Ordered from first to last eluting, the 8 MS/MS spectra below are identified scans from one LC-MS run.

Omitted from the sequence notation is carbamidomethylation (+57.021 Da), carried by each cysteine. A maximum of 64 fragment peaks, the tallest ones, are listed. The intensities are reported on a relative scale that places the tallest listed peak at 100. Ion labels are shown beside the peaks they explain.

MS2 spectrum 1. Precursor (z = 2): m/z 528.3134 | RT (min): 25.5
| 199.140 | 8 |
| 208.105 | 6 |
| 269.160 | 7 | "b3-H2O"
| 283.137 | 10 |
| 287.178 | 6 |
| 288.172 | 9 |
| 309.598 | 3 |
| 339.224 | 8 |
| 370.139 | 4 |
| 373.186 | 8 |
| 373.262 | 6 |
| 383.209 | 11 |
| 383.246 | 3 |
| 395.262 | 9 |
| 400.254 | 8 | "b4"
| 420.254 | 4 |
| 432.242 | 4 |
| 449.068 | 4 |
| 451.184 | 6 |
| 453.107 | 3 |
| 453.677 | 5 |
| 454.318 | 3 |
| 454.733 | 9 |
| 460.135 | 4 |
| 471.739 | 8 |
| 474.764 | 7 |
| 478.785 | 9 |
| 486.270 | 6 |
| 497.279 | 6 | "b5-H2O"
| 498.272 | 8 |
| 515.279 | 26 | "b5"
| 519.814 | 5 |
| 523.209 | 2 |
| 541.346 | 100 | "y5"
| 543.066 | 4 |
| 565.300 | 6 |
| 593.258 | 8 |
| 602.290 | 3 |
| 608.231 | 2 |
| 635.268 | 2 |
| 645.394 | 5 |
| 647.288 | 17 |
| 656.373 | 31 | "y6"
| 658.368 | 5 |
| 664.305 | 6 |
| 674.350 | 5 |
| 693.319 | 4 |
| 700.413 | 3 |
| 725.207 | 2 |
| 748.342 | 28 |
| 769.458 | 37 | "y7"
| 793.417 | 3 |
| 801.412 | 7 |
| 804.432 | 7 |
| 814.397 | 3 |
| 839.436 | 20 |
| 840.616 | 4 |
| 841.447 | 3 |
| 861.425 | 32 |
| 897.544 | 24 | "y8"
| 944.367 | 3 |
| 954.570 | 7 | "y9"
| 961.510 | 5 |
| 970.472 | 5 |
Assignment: TGKLDPVIGR
Conf.: almost certain

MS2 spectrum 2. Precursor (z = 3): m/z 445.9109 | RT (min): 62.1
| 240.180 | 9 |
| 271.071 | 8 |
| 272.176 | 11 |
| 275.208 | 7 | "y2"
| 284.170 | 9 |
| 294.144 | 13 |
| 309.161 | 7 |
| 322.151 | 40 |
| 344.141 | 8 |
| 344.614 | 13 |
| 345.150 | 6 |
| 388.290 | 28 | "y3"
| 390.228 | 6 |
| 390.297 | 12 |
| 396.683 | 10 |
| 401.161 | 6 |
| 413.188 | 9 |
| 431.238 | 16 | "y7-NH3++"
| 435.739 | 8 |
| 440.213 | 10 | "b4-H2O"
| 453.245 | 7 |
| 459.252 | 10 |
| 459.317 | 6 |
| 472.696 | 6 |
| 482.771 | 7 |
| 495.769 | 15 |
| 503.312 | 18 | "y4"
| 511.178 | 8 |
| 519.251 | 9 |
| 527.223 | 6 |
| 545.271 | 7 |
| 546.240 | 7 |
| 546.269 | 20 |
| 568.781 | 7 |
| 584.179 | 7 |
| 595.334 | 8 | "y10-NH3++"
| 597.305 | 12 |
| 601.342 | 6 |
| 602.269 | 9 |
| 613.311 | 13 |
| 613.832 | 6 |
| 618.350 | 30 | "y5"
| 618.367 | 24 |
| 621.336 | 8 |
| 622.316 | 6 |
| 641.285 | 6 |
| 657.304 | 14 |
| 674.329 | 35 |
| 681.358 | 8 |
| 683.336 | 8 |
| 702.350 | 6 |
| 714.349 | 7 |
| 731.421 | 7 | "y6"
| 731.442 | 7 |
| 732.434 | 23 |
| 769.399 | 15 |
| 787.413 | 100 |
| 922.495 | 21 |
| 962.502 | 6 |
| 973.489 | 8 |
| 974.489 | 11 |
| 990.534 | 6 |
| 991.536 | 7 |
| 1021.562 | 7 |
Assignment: ESLQFLDDLKK
Conf.: almost certain

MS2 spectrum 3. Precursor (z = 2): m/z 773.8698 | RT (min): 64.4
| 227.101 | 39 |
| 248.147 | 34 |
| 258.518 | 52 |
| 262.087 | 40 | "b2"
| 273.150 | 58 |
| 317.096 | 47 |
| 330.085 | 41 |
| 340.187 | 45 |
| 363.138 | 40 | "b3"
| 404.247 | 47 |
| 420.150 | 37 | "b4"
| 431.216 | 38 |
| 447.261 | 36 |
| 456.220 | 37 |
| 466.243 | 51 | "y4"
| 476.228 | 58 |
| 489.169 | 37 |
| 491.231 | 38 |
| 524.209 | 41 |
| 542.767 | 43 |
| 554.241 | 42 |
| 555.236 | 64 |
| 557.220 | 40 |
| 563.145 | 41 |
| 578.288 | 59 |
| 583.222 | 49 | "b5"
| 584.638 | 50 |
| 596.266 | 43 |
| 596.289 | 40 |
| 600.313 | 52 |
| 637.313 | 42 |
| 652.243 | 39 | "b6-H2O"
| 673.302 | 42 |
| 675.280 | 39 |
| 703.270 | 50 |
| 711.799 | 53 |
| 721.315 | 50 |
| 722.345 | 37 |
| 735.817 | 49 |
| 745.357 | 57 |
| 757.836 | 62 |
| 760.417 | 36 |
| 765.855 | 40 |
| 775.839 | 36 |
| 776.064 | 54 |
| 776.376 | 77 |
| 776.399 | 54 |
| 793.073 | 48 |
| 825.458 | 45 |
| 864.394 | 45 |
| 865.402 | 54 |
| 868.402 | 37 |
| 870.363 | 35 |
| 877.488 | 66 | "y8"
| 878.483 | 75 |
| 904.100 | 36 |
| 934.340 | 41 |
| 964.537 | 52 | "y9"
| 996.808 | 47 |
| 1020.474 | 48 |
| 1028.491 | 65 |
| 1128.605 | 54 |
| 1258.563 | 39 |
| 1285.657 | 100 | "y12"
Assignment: NM(ox)TGYSANLISGFR
Conf.: highly likely

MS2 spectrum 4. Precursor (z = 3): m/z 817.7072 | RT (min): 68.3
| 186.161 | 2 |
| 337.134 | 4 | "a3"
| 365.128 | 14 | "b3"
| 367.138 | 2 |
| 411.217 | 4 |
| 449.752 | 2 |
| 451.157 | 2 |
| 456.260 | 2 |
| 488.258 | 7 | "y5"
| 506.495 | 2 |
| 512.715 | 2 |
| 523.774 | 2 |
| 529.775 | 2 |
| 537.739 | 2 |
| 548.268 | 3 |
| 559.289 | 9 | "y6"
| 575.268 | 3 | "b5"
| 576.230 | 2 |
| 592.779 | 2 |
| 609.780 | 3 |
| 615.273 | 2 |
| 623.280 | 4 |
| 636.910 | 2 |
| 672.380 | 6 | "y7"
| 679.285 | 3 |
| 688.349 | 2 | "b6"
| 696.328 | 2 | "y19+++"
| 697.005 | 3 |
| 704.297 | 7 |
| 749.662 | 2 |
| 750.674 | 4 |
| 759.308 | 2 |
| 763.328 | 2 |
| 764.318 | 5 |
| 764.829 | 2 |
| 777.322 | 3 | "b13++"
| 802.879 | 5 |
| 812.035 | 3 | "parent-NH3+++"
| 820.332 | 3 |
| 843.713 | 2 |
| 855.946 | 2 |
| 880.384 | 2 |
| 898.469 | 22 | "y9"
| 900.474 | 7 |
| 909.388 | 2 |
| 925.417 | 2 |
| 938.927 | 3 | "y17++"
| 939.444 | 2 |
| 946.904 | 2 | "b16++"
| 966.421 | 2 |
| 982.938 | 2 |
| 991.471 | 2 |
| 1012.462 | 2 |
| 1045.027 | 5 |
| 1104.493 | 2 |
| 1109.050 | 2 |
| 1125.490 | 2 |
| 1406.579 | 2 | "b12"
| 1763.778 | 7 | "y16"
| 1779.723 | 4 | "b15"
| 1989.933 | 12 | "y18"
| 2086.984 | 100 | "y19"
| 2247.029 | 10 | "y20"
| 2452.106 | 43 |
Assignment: FGCPLLCSHSSCFPEIAGNAAR
Conf.: highly likely

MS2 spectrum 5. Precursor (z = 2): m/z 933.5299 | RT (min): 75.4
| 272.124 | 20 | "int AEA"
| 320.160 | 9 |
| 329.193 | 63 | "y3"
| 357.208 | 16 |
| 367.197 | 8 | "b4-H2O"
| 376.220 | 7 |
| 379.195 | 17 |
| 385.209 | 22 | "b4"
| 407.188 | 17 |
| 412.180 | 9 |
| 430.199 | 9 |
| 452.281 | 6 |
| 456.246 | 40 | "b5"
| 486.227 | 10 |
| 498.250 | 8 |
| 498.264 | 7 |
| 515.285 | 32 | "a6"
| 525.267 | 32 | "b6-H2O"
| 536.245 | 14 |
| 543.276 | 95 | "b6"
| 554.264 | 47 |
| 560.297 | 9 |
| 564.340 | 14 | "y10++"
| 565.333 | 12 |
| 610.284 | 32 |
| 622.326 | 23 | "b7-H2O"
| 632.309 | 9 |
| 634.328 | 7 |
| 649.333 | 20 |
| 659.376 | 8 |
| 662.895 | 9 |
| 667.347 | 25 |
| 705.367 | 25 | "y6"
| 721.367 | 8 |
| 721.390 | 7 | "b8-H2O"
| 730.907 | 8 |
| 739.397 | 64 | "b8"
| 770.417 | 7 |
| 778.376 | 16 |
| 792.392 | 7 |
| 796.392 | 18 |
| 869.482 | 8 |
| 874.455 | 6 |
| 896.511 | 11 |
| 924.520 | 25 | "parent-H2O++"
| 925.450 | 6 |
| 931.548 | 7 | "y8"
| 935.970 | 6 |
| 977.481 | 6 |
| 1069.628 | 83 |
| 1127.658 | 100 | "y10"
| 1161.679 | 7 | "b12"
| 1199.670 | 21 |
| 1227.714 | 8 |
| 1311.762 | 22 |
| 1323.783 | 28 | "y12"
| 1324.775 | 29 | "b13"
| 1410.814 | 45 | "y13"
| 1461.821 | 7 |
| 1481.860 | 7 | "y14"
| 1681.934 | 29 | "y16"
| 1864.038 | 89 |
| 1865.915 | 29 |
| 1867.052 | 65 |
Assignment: AIAEASPVPVILYNVPGR
Conf.: almost certain
Looks chimeric with: SVGYFIEPTVIVTTNPK (2+, m/z 933.01): b5 = 554.264 | y6 = 659.376 | b6 = 667.347 | b7 = 796.392 | y10 = 1069.628 | y12 = 1311.762

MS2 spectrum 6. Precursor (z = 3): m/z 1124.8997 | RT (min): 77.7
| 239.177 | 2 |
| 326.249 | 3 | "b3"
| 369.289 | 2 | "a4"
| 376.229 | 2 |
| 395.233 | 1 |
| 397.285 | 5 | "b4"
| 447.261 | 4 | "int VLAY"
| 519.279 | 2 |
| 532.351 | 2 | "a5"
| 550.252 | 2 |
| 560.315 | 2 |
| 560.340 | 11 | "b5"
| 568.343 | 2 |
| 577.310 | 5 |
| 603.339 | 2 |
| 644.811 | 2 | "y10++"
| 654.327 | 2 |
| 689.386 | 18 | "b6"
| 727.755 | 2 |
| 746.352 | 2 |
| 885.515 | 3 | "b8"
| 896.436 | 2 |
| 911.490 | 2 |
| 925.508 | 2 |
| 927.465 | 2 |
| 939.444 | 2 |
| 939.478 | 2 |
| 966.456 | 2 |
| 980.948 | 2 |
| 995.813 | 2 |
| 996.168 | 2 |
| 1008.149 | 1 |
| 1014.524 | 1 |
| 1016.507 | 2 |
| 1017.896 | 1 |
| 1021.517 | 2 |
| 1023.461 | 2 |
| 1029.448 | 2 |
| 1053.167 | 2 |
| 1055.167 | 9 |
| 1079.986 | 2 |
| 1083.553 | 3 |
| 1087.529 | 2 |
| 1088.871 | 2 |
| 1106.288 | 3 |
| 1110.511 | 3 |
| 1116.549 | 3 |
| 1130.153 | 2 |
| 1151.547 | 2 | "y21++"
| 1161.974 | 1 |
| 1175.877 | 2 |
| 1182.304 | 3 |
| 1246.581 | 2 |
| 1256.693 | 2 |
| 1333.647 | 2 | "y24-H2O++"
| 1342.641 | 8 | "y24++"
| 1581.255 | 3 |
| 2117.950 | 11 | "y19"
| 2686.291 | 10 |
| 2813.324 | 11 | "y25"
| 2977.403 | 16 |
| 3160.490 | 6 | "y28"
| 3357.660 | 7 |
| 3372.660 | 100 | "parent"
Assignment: IVLAYEPVWAIGTGETASPEQAQEMHEFIR
Conf.: highly likely

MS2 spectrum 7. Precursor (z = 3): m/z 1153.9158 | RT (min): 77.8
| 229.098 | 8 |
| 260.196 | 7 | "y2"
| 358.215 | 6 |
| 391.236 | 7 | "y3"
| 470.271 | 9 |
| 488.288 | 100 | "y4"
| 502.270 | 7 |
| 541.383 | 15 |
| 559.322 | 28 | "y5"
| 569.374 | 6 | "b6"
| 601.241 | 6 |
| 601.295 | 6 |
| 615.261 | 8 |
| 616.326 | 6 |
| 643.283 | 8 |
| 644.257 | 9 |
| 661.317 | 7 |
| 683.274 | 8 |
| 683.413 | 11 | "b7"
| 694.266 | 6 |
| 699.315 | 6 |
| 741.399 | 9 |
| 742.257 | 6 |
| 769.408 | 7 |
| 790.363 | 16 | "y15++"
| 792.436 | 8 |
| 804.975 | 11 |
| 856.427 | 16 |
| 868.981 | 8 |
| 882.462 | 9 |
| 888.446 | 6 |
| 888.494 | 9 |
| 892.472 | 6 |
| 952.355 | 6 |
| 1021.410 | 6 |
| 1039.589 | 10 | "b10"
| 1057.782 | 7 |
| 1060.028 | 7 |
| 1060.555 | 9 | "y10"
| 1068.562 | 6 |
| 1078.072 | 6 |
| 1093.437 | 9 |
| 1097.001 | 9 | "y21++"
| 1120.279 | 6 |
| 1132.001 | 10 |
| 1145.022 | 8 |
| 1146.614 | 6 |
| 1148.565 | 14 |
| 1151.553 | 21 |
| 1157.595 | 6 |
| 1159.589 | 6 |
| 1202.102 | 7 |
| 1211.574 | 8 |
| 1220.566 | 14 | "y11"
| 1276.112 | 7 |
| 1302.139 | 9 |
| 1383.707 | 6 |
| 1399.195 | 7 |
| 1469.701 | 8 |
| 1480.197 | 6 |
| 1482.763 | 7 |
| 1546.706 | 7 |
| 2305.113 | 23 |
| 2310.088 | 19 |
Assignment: TVVLGVNENILDGTENIVSNASCTTNNAAPMIK
Conf.: highly likely

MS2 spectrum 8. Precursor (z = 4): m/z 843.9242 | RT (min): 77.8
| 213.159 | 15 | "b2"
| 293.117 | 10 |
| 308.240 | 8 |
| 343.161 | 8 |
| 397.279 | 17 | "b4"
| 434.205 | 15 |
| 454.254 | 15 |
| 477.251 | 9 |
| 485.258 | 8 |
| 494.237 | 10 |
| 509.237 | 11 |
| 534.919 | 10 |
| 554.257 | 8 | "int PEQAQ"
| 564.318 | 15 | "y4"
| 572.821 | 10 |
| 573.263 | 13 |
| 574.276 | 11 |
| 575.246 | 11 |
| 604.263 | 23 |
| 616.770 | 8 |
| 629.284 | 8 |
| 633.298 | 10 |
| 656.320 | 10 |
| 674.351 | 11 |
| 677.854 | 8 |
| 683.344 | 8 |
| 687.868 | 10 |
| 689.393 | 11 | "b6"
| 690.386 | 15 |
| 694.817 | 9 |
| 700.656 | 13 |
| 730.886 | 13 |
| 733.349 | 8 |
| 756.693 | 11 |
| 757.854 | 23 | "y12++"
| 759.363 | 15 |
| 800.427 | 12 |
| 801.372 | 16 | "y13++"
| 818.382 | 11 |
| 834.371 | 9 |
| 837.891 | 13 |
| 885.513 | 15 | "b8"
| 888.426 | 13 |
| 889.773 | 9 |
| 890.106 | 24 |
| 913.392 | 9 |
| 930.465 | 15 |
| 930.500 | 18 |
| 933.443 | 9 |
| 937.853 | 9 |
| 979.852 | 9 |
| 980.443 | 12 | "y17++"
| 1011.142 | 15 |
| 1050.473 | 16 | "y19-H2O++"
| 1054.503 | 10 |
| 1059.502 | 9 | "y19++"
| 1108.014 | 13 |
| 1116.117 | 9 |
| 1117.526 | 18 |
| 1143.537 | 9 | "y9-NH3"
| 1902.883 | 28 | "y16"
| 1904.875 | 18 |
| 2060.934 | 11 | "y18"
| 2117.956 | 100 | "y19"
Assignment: IVLAYEPVWAIGTGETASPEQAQEMHEFIR
Conf.: highly likely

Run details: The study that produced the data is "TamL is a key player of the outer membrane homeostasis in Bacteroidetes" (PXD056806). Organism: Flavobacterium johnsoniae. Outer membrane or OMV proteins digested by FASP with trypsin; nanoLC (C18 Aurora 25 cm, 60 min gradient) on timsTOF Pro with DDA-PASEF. enzyme=trypsin. The mass spectrometer was timsTOF Pro.